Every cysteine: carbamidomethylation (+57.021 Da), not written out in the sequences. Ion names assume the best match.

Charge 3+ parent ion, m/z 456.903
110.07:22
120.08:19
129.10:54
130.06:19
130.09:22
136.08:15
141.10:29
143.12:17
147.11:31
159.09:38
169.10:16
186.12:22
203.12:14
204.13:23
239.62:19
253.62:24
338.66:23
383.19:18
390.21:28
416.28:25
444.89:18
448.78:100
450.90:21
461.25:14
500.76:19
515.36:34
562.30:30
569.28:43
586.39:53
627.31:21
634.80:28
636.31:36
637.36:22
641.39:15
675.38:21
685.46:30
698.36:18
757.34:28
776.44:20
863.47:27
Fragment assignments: 147.11 -> y1+; 204.13 -> y2+; 390.21 -> y3+; 461.25 -> y4+; 562.30 -> y5+; 675.38 -> y6+; 863.47 -> y8+; 500.76 -> y9++; 169.10 -> b2+; 253.62 -> b5++; 129.10 -> y1-H2O+; 130.09 -> y1-NH3+; 186.12 -> y2-H2O+; 627.31 -> y12-H2O++; 338.66 -> b7-H2O++; 141.10 -> a2+; 450.90 -> precursor-H2O+++; 110.07 -> imm H; 159.09 -> imm W
Best candidate: PAAEHSTITAWGK
Probability correct: 99%
Elemental formula: C61H93N17O19 | Calculated mass: 1367.6834 Da | Share of listed intensity explained: 45% | Cleavages seen: 9 of 12 | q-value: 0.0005 | Organism: Homo sapiens | Order taken from the database: P1-A2, A3-E4, S6-T7

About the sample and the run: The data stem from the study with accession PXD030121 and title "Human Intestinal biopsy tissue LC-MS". Taxonomy: Homo sapiens. Experimental condition: material: colon biopsy tissue; clinical group: severe ulcerative colitis; treatment: none (no infliximab history). The protease used was trypsin. Data were collected with HCD fragmentation on Orbitrap Exploris 480.